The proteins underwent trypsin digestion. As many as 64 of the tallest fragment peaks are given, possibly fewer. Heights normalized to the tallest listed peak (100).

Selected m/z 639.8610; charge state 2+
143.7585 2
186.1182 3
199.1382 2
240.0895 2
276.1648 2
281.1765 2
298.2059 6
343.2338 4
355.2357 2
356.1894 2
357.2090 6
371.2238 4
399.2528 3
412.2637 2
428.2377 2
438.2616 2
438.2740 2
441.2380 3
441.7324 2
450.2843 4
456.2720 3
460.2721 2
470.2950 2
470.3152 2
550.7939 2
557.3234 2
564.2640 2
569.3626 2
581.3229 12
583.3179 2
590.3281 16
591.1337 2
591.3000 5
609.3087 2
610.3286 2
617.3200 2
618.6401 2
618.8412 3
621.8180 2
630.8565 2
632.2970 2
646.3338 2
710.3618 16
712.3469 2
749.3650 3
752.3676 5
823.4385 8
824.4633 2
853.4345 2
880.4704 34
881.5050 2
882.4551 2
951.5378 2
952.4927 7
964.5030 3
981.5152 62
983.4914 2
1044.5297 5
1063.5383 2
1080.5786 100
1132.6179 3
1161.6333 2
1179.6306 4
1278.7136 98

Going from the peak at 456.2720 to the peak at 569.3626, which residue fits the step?
The observed gap, 113.0906, agrees with the residue mass of leucine or isoleucine (L/I), 113.0841.

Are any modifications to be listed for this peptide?
No, nothing to report.

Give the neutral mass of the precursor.
Multiplying (m/z − 1.00728) by 2 gives a neutral mass of 1277.707 Da.

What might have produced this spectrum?
VVVTGIEMFRK (confidence 0.99)

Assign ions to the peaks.
1080.5786 (y9); 1278.7136 (p); 981.5152 (y8); 880.4704 (y7); 710.3618 (y5); 590.3281 (y10++); 581.3229 (y4); 823.4385 (y6); 357.2090 (internal-VVTG); 298.2059 (b3); 450.2843 (y3); 1179.6306 (y10); 964.5030 (y8-NH3); 399.2528 (b4); 1132.6179 (b10); 456.2720 (b5); 630.8565 (p-H2O++); 1161.6333 (y10-H2O); 1063.5383 (y9-NH3); 569.3626 (b6); 438.2740 (b5-H2O)

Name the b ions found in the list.
b3, b4, b5, b6 and b10.

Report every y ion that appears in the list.
y3, y4, y5, y6, y7, y8, y9 and y10.

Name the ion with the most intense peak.
Ion y9 is the peak at m/z 1080.5786: the last 9 residues (VTGIEMFRK), charge 1+.